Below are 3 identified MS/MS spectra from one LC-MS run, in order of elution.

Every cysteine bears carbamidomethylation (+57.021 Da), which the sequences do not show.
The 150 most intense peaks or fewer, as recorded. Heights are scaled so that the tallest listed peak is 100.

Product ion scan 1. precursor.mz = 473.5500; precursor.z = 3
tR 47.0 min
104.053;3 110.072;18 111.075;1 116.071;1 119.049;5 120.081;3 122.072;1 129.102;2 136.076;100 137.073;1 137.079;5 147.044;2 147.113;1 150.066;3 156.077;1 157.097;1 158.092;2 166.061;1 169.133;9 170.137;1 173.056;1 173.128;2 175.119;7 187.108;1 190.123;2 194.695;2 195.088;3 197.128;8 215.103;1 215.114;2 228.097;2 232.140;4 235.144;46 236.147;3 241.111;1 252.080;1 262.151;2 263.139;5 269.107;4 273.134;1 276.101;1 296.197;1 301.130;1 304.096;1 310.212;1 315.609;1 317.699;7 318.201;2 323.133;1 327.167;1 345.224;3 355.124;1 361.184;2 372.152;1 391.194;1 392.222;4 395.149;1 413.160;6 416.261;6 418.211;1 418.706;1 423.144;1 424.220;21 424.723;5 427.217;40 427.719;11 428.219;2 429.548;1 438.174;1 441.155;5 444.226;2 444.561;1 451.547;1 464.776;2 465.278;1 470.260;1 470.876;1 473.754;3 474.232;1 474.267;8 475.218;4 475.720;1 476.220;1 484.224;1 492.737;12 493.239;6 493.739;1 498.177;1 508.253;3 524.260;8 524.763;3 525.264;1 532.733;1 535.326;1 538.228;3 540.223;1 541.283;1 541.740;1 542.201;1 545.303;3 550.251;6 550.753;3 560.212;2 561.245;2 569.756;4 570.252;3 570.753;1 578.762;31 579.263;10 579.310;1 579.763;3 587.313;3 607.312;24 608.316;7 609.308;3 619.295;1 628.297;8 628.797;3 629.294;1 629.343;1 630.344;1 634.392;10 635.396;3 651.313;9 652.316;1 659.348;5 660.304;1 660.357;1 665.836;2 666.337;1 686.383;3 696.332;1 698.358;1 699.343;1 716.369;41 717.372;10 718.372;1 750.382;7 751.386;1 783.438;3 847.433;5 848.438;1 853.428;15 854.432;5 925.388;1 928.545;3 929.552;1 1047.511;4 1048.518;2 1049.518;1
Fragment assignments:
175.119	y1 +R
232.140	y2 +G
345.224	y3 +L
416.261	y4 +A
545.303	y5 +E
659.348	y6 +N
716.369	y7 +G
853.428	y8 +H
427.217	y8^2+
492.737	y9^2+ +M
550.251	y10^2+ +N[+0.9840]
578.762	y11^2+ +G
628.297	y12^2+ +V
263.139	b2 +YV
158.092	y1-NH3
215.114	y2-NH3
698.358	y7-H2O
699.343	y7-NH3
418.211	y8-H2O^2+
418.706	y8-NH3^2+
484.224	y9-NH3^2+
541.740	y10-NH3^2+
569.756	y11-H2O^2+
619.295	y12-H2O^2+
235.144	a2
129.102	internal-VG-CO
157.097	internal-VG
173.056	internal-GN[+0.9840]
195.088	internal-HG
241.111	internal-MH-CO
269.107	internal-MH
304.096	internal-GN[+0.9840]M
372.152	internal-GNEA
438.174	internal-HGNE
441.155	internal-GN[+0.9840]MH
104.053	M immonium
110.072	H immonium
136.076	Y immonium
111.075	H immonium isotope
137.079	Y immonium isotope
236.147	a2 isotope
427.719	y8^2+ isotope
428.219	y8^2+ 2nd isotope
493.239	y9^2+ isotope
493.739	y9^2+ 2nd isotope
550.753	y10^2+ isotope
579.263	y11^2+ isotope
579.763	y11^2+ 2nd isotope
628.797	y12^2+ isotope
629.294	y12^2+ 2nd isotope
660.357	y6 isotope
717.372	y7 isotope
718.372	y7 2nd isotope
854.432	y8 isotope
Top candidate: YVGN[+0.9840]MHGNEALGR (prob. 90%)
Formula: C59H91N19O20S
Share of listed intensity explained: 63%

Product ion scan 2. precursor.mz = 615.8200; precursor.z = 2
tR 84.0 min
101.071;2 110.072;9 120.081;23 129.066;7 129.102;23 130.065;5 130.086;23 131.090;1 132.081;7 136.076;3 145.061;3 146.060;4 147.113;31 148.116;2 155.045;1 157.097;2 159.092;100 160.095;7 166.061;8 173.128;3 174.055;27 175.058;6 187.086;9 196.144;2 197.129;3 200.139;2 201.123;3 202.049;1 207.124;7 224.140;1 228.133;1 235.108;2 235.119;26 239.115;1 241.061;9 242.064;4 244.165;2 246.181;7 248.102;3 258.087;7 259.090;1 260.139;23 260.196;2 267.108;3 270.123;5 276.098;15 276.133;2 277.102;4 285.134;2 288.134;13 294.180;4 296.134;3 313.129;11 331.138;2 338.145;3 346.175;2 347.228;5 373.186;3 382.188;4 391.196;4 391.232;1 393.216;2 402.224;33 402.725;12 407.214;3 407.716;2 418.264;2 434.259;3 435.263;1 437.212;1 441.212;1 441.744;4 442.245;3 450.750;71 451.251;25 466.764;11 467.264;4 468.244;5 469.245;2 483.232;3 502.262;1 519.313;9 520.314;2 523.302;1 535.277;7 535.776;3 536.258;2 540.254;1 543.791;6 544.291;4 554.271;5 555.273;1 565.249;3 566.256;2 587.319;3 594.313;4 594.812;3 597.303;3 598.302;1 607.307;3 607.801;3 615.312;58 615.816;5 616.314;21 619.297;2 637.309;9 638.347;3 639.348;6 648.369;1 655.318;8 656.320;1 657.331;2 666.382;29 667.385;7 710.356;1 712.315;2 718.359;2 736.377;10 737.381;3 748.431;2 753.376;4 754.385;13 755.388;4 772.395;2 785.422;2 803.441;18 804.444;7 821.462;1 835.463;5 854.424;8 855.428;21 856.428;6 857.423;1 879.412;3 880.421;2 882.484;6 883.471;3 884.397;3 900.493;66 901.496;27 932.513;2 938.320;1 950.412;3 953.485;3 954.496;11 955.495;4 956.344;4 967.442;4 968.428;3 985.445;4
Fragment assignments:
147.113	y1 +K
246.181	y2 +V
347.228	y3 +T
418.264	y4 +A
519.313	y5 +T
666.382	y6 +F
803.441	y7 +H
402.224	y7^2+
900.493	y8 +P
450.750	y8^2+
543.791	y9^2+ +W
145.061	b1 +[+43.0058]-T
331.138	b2 +W
565.249	b4 +PH
712.315	b5 +F
884.397	b7 +TA
985.445	b8 +T
129.102	y1-H2O
130.086	y1-NH3
648.369	y6-H2O
785.422	y7-H2O
393.216	y7-H2O^2+
882.484	y8-H2O
883.471	y8-NH3
441.744	y8-H2O^2+
535.277	y9-NH3^2+
313.129	b2-H2O
967.442	b8-H2O
607.307	precursor-NH3^2+
615.816	precursor^2+
173.128	internal-TV-CO
201.123	internal-TV
207.124	internal-PH-CO
235.119	internal-PH
285.134	internal-HF
382.188	internal-PHF
483.232	internal-PHFT
554.271	internal-PHFTA
655.318	internal-PHFTAT
110.072	H immonium
120.081	F immonium
159.092	W immonium
131.090	y1-NH3 isotope
148.116	y1 isotope
160.095	W immonium isotope
402.725	y7^2+ isotope
442.245	y8-H2O^2+ isotope
451.251	y8^2+ isotope
520.314	y5 isotope
535.776	y9-NH3^2+ isotope
544.291	y9^2+ isotope
555.273	internal-PHFTA isotope
566.256	b4 isotope
656.320	internal-PHFTAT isotope
667.385	y6 isotope
804.444	y7 isotope
901.496	y8 isotope
Top candidate: [+43.0058]-TWPHFTATVK (prob. 90%)
Formula: C58H83N15O15
Share of listed intensity explained: 59%

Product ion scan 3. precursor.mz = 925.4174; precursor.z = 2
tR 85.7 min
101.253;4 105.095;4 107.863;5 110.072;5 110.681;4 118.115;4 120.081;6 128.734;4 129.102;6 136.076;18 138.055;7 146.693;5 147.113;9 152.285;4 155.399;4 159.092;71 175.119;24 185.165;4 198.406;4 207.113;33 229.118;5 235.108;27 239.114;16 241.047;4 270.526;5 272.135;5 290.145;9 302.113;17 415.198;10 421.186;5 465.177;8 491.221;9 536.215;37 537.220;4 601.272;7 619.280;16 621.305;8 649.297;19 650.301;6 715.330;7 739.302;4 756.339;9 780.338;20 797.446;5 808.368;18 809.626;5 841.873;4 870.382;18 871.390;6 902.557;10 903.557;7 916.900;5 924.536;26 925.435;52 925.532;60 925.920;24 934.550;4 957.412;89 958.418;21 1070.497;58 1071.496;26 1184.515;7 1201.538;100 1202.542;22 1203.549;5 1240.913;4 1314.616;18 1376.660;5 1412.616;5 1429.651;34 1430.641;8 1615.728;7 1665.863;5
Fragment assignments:
175.119	y1 +R
290.145	y2 +N[+0.9840]
491.221	y4 +NS
619.280	y5 +Q
756.339	y6 +H
870.382	y7 +N
957.412	y8 +S
1070.497	y9 +I
1201.538	y10 +M
601.272	y10^2+
1314.616	y11 +I
1429.651	y12 +D
715.330	y12^2+
1615.728	y13 +W
808.368	y13^2+
235.108	b2 +AY
421.186	b3 +W
536.215	b4 +D
649.297	b5 +I
780.338	b6 +M
272.135	y2-H2O
1184.515	y10-NH3
1412.616	y12-NH3
207.113	a2
621.305	a5
916.900	precursor-NH3^2+
229.118	internal-DI
302.113	internal-WD
415.198	internal-WDI
465.177	internal-YWD
110.072	H immonium
136.076	Y immonium
159.092	W immonium
537.220	b4 isotope
650.301	b5 isotope
871.390	y7 isotope
958.418	y8 isotope
1071.496	y9 isotope
1202.542	y10 isotope
1203.549	y10 2nd isotope
Top candidate: AYWDIMISNHQNSN[+0.9840]R (prob. 90%); else AYWDIMISNHQN[+0.9840]SNR (prob. 5%)
The fragments leave the site open.
Formula: C79H116N24O26S
Share of listed intensity explained: 72%

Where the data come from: Species sampled: Homo sapiens. Recorded for this sample: extract: depleted plasma, basic reversed-phase peptide fraction; fraction: 4. For digestion, trypsin was used. Fragmentation type: HCD.